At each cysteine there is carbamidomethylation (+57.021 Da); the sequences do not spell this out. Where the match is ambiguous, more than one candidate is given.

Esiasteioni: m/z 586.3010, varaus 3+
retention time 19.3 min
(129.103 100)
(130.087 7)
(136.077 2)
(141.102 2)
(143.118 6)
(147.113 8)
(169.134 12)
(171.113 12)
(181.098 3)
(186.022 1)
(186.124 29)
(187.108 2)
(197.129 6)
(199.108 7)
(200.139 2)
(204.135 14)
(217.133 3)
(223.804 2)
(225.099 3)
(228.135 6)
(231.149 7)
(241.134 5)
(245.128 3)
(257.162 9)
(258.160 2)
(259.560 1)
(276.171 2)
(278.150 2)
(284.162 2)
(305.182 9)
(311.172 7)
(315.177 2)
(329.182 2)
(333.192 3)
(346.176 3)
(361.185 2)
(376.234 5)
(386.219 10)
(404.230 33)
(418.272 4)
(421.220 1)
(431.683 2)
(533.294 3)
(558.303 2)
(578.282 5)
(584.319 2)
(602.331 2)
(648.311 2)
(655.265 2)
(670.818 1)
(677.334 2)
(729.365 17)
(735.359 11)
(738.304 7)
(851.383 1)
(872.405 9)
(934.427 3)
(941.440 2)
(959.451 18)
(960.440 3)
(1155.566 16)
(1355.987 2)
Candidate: AGKFPTPVSHSDDLTGK (high)
Elemental formula: C77H121N21O26
Monoisotopic mass: 1755.8792 Da
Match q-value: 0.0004
Protein's organism: Sordaria macrospora
Order taken from the database: A1-K3, P5-T6, P7-V8
Annotation: y1+ (147.11); y2+ (204.14); y3+ (305.18); y4+ (418.27); y5+ (533.29); y6+ (648.31); y7+ (735.36); y8+ (872.41); y9+ (959.45); y11+ (1155.57); y11++ (578.28); y13++ (677.33); b3+ (257.16); b4+ (404.23); b6+ (602.33); y1-H2O+ (129.10); y1-NH3+ (130.09); y2-H2O+ (186.12); y2-NH3+ (187.11); y9-H2O+ (941.44); b4-H2O+ (386.22); b6-H2O+ (584.32); a4+ (376.23); PVS internal (284.16); GKF internal (333.19); FPT internal (346.18); PVSH internal (421.22)

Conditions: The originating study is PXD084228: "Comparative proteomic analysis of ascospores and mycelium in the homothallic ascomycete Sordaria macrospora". Sample species: Sordaria macrospora. Sample details: genotype: wild type; medium: SWG medium. Proteins were subjected to digestion with trypsin. Precursors were fragmented using HCD; instrument: Q Exactive HF.